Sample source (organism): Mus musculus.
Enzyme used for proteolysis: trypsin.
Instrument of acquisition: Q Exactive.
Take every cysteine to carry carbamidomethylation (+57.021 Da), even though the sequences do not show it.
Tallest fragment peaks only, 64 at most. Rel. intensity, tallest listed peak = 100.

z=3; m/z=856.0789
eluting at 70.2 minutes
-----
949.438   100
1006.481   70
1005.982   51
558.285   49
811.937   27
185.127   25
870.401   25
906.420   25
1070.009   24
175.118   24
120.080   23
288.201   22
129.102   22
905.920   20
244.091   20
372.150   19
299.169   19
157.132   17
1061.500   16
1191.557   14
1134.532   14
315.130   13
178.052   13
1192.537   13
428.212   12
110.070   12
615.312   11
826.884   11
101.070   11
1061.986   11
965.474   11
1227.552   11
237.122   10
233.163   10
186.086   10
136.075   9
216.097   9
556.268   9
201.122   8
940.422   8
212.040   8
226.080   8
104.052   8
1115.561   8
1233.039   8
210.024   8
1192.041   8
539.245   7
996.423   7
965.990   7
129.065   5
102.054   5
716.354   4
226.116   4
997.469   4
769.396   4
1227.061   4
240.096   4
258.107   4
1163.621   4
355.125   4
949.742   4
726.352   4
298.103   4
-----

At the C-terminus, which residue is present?
Arginine, written R.

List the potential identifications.
#1 IANEQISASSTFSDGRWTPQQSR (0.99)

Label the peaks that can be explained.
101.07 = imm(Q) | 102.05 = imm(E) | 120.08 = imm(F) | 157.13 = a2 | 175.12 = y1 | 185.13 = b2 | 186.09 = int(AN) | 201.12 = int(IS) | 216.10 = int(QS) | 226.08 = int(NE-H2O) | 226.12 = int(PQ) | 240.10 = int(EQ-H2O) | 244.09 = int(NE) | 258.11 = int(EQ) | 299.17 = b3 | 315.13 = int(ANE) | 372.15 = int(NEQ) | 428.21 = b4 | 539.25 = b5-NH3 | 556.27 = b5 | 558.29 = y9++ | 615.31 = y5 | 716.35 = y6 | 826.88 = y14++ | 870.40 = y15++ | 905.92 = y16++ | 906.42 = y16++ iso1 | 940.42 = y17-H2O++ | 949.44 = y17++ | 997.47 = y18-NH3++ | 1005.98 = y18++ | 1006.48 = y18++ iso1 | 1061.50 = y19-NH3++ | 1070.01 = y19++ | 1115.56 = y9 | 1134.53 = y20++ | 1191.56 = y21++ | 1227.06 = y22++